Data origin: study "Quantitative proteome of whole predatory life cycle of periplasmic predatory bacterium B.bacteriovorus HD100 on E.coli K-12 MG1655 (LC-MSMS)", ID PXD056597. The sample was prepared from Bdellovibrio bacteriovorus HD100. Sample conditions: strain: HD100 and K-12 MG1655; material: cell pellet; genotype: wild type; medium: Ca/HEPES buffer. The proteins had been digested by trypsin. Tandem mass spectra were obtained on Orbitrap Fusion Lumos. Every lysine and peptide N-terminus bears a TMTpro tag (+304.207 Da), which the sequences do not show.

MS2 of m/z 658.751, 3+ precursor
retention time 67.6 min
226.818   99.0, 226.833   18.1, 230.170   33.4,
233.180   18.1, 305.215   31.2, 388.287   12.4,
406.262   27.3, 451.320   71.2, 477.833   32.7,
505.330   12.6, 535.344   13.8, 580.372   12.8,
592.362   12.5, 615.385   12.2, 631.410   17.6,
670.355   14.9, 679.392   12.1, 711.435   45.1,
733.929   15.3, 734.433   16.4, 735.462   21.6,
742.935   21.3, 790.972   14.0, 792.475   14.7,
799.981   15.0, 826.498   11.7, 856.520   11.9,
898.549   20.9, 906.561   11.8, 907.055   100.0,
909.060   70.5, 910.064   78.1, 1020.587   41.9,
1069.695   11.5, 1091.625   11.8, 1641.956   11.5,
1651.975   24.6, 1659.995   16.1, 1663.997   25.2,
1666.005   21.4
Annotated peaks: {"451.320": "y1", "477.833": "y3^2", "1069.695": "y4", "535.344": "y4^2", "735.462": "y8^2", "406.262": "b1", "505.330": "b2", "592.362": "b3", "679.392": "b4", "792.475": "b5", "1020.587": "b7", "1091.625": "b8", "305.215": "tag ion"}
Peptide: TVSSLLDAKK
Probability: 0.99
PTMs: only the fixed ones | Cleavages seen: 9 of 9 | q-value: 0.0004 | Protein: Uncharacterized protein (Bd3761, Q6MH04) | Location: 129-138 | Precursor neutral mass: 1973.231 Da | Stretches of unproven order: none